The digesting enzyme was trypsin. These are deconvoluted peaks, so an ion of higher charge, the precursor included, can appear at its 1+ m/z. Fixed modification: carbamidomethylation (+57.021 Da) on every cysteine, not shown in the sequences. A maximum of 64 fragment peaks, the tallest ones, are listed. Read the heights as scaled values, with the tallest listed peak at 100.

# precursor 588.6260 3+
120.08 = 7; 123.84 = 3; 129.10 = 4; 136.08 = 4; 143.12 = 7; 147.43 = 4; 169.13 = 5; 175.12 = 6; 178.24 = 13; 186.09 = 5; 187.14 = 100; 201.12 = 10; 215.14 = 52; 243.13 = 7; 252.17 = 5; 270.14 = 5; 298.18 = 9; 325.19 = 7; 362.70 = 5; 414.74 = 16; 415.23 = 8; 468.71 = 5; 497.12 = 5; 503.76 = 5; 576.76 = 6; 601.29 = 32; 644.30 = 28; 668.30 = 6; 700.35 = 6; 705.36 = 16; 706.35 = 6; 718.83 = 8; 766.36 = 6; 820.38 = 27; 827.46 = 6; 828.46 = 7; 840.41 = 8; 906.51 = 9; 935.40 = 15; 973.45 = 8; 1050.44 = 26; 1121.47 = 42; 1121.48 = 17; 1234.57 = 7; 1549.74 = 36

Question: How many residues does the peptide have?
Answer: 16 residues.

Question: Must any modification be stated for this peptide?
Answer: Yes. The peptide carries the following: deamidation on N10.

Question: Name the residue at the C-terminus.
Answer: Lysine, symbol K.

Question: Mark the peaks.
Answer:
y1-H2O+ 129.10
a2+ 187.14
b2+ 215.14
y12++ 668.30
y6+ 705.36
y13++ 718.83
y14-H2O++ 766.36
y7+ 820.38
y8+ 935.40
y9+ 1050.44
y10+ 1121.47
y11+ 1234.57
y14+ 1549.74

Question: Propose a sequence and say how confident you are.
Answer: TLLTTLADDN(+0.98)ADDRTK (confidence 0.99)